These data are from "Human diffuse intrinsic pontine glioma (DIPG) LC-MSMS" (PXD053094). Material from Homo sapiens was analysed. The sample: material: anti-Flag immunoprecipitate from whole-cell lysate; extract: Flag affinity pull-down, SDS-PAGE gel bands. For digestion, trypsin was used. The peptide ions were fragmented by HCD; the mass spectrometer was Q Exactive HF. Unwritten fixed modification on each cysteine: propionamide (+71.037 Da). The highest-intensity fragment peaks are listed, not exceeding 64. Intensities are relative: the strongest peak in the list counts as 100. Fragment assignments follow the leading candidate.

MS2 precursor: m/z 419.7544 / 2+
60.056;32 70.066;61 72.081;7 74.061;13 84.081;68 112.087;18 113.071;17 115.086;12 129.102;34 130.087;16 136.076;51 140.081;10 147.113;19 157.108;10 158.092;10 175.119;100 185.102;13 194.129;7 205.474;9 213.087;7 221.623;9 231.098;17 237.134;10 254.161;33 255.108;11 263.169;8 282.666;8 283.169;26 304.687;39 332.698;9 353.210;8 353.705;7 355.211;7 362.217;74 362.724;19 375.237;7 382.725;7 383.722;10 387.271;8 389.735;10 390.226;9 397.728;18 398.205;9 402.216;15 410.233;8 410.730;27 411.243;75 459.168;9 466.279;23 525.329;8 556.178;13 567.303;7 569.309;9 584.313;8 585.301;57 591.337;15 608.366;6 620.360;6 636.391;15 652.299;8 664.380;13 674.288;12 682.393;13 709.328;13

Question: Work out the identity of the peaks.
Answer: 72.081 imm. V, 112.087 imm. R-NH3, 157.108 y1-H2O+, 158.092 y1-NH3+, 175.119 y1+, 283.169 b5++, 332.698 b6++, 411.243 y3+, 569.309 y5+, 636.391 a6+, 664.380 b6+, 682.393 y6+

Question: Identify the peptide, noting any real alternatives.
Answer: RLSAHVR, 0.90

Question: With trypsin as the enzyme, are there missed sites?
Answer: Yes, 1: after R1.

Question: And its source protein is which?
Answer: Protein naked cuticle homolog 2 (NKD2, Q969F2), residues 214 to 220.